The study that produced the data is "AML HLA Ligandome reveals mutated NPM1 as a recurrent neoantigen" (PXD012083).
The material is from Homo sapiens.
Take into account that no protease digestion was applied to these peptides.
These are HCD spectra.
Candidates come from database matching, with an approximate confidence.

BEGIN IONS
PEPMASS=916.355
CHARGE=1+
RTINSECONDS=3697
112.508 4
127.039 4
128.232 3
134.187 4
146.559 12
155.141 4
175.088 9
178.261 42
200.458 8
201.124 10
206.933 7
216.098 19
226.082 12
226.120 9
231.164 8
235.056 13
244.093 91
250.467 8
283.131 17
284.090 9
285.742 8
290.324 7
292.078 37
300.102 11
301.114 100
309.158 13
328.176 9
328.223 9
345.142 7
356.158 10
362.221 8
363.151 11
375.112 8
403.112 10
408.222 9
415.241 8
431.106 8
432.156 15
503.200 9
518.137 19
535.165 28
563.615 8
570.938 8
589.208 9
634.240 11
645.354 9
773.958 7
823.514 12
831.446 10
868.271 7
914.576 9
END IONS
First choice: NEGMCVTY
Confidence: high
Molecular formula: C37H57N9O14S2
Calculated monoisotopic mass: 915.3466 Da
Matched intensity: 50%
Bond coverage: 5 of 7
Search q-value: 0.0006
Observed mass: 915.348 Da
Order taken from the database: N1-E2, T7-Y8
Marked peaks: 301.114 is b3; 244.093 is b2; 292.078 is int GMC; 535.165 is b5; 518.137 is b5-NH3; 216.098 is a2; 283.131 is y2; 432.156 is b4; 235.056 is int MC; 634.240 is b6; 201.124 is int VT